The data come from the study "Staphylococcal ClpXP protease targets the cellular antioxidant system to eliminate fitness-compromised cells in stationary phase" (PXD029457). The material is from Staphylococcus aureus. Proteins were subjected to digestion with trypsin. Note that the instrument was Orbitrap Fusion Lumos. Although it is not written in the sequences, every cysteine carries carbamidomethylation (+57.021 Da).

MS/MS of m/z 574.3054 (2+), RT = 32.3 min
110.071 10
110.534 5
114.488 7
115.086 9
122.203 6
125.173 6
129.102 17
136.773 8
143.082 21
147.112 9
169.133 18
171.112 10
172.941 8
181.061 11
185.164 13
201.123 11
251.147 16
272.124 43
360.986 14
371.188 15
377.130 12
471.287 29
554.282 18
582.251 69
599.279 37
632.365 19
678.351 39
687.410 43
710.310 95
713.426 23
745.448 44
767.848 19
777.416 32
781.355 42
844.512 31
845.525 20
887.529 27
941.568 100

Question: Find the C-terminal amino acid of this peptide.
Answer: It is lysine (K).

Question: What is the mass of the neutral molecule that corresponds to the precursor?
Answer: The m/z less the proton mass (1.00728), all multiplied by 2, is 1146.596 Da.

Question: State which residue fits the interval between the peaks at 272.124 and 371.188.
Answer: The spacing comes out at 99.064. That corresponds to valine (V), residue mass 99.068.

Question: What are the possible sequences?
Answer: AAEVVLEAAM[+15.9949]K
Confidence: almost certain
Other possibilities: n/a

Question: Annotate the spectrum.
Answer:
- 147.11: y1
- 678.35: y6
- 777.42: y7
- 143.08: b2
- 272.12: b3
- 371.19: b4
- 129.10: y1-H2O
- 115.09: a2

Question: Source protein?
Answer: Aldehyde-alcohol dehydrogenase (adhE, A0A811I4C6), residues 161 to 171; the same sequence is also encoded elsewhere (other genes: 5).

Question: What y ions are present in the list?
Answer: y1, y6 and y7.

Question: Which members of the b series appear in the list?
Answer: b2, b3 and b4.